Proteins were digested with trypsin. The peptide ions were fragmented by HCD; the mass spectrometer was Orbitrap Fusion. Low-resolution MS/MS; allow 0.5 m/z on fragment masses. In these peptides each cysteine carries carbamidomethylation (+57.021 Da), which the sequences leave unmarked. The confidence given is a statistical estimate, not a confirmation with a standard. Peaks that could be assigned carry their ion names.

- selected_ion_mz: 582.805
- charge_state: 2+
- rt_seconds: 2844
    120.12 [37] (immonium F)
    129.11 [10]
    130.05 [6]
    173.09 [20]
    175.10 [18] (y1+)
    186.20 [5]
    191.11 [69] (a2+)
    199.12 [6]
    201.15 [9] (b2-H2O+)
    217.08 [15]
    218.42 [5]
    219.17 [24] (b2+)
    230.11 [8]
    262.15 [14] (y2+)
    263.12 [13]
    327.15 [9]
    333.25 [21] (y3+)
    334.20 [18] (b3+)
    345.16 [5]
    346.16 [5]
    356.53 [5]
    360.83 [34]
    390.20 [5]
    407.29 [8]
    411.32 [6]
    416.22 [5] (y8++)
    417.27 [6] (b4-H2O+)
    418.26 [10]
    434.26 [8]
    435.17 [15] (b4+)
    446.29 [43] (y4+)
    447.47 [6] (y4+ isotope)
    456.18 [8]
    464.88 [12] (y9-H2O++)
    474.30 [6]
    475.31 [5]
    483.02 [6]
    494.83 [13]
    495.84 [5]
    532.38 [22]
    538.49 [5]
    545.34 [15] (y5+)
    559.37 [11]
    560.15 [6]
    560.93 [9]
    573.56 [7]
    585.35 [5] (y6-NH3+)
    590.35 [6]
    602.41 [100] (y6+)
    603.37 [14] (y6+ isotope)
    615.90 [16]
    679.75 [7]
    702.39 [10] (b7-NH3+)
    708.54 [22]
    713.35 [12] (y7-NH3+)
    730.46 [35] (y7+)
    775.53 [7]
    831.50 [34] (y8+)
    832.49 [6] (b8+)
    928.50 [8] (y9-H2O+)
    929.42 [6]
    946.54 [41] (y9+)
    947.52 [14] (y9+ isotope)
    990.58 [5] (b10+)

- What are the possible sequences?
  1. AFDTQGVLASR (confident)